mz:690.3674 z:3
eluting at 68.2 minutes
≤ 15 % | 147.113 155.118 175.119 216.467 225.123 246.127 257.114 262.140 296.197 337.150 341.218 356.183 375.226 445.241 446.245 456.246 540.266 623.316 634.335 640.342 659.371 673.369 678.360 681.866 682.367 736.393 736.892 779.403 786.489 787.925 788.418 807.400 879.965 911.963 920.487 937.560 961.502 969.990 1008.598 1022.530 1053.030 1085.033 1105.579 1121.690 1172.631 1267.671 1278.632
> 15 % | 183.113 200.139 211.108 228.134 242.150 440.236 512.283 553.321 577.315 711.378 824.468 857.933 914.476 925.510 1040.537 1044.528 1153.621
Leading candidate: LQLNEGELKQQEELIER [99%]
Modifications: none | Precursor error: +0.2 ppm | Intensity explained: 21% | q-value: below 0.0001 | Organism: Mus musculus | Observed mass: 2068.080 Da | Order not shown by the fragments: L1-Q2, N4-E5, G6-L8, E13-E16
What each peak is:
y1 +R	175.119
y5	659.371
y6 +E	788.418
y8 +QQ	1044.528
y9 +K	1172.631
y12(2+) +GEL	736.393
y14(2+) +NE	857.933
y15(2+) +L	914.476
b2 +LQ	242.150
b10	1153.621
b10(2+)	577.315
y16-17(2+)	969.990
b2-17	225.123
y12(2+) 13C	736.892
Probably mixed in: LNLDTLAQHLDK (2+), giving y1 147.113, b2 228.134, y2 262.140, b3 341.218, y3 375.226, b4 456.246, y4 512.283, y5 640.342, y6 711.378, y7 824.468, y8 925.510, y9 1040.537, y11 1267.671

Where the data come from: The sample is from Mus musculus. Sample conditions: strain: C57BL/6; material: jejunum enterocytes. Proteolysis: trypsin. Fragmentation used: HCD.